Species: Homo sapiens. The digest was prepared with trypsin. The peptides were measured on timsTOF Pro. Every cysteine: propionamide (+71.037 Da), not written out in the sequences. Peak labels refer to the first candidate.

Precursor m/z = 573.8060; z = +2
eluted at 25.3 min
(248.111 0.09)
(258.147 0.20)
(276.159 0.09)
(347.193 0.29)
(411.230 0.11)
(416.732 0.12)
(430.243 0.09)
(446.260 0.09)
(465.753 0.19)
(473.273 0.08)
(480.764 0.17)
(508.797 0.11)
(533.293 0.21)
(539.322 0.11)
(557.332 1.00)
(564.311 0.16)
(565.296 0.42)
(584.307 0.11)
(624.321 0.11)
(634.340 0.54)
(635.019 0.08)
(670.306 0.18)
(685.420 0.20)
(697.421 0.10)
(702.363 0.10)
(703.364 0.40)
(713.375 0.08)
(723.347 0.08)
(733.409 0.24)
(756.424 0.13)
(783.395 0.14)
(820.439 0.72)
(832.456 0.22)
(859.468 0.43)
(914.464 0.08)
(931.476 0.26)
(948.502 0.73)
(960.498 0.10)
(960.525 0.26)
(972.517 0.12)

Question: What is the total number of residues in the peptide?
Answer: 9 amino acid residues.

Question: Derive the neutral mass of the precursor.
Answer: M = (m/z − 1.00728) × 2 = 1145.597 Da.

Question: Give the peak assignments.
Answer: 276.159 -> y2 +EK, 347.193 -> y3 +A, 557.332 -> y5 +PI, 685.420 -> y6 +K, 859.468 -> y7 +C, 430.243 -> y7^2+, 960.525 -> y8 +T, 480.764 -> y8^2+, 258.147 -> y2-18, 539.322 -> y5-18, 670.306 -> b5-17, 783.395 -> b6-17, 565.296 -> precursor-17^2+

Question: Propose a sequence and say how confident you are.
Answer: WTCKPIAEK
Match probability: 0.99

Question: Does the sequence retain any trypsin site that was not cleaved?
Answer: Zero.